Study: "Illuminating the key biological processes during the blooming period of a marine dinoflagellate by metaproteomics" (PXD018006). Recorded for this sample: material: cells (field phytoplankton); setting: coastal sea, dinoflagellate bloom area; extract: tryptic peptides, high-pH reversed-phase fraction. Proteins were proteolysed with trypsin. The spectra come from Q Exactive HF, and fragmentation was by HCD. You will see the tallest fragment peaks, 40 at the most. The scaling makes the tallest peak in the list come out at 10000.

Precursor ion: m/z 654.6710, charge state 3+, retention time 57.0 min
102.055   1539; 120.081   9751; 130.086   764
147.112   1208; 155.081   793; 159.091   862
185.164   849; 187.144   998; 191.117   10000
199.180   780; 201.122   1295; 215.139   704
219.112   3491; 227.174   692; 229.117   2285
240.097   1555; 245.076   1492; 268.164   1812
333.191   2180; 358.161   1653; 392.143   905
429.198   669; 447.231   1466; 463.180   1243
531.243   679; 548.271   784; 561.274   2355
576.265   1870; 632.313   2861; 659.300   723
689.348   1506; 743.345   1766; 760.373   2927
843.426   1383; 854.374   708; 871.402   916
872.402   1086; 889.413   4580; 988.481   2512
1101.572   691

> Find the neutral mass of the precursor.
From (m/z − 1.00728) × 3 we get 1960.991 Da.

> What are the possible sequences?
- Q[Deamidated]FEGLIATLVEQANNWK 98%

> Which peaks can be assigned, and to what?
a1	102.055
imm(F)	120.081
y1-NH3	130.086
y1	147.112
imm(W)	159.091
int. TL-CO	187.144
int. LI-CO	199.180
int. VE-CO	201.122
int. TL	215.139
int. LI	227.174
int. VE	229.117
y2	333.191
y3	447.231
b4	463.180
a5	548.271
y4	561.274
b5	576.265
y5	632.313
b6	689.348
y6-NH3	743.345
b8-H2O	843.426
y7-H2O	871.402
y7	889.413
y8	988.481
y9	1101.572

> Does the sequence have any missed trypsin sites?
Zero.

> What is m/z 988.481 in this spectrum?
Peak at m/z 988.481, assigned y8: the last 8 residues (VEQANNWK), charge 1+.